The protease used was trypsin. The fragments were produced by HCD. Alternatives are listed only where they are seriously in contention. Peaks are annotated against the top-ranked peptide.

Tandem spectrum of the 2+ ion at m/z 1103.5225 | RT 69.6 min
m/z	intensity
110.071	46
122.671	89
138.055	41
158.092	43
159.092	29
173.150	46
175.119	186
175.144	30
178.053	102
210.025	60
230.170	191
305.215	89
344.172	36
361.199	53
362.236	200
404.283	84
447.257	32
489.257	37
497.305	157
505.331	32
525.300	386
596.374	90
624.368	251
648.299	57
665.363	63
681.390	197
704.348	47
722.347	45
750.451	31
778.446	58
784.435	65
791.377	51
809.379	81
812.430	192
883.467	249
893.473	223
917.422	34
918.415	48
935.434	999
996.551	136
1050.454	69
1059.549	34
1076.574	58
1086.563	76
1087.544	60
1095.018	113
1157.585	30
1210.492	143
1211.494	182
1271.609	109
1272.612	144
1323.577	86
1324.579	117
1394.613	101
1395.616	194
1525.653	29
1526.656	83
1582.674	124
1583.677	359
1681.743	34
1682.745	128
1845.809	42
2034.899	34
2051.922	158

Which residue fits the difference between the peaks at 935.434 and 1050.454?
The gap amounts to 115.020; the matching residue is aspartate (D) at residue mass 115.027.

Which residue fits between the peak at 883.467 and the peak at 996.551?
Observed 113.084, residue mass 113.084, matched to leucine or isoleucine (L/I).

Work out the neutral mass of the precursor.
2205.030 Da, obtained as 2 × (m/z − 1.00728).

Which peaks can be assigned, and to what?
y1-NH3: 158.092
imm. W: 159.092
y1: 175.119
tag ion: 305.215
y2-NH3: 344.172
y2: 361.199
b1: 362.236
y3: 489.257
a2: 497.305
b2: 525.300
a3: 596.374
b3: 624.368
b4: 681.390
y5: 704.348
a5: 784.435
y6: 791.377
b5: 812.430
b6: 883.467
y8-H2O: 917.422
y8-NH3: 918.415
y8: 935.434
b7: 996.551
y9: 1050.454
prec-NH3 2+: 1095.018
y10: 1210.492
y10 iso1: 1211.494
b9: 1271.609
b9 iso1: 1272.612
y11: 1323.577
y11 iso1: 1324.579
y12: 1394.613
y13: 1525.653
y14: 1582.674
y15: 1681.743

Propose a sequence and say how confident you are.
(tmtpro)-GYVGMAIC(cam)DGSSSQQWR (99%)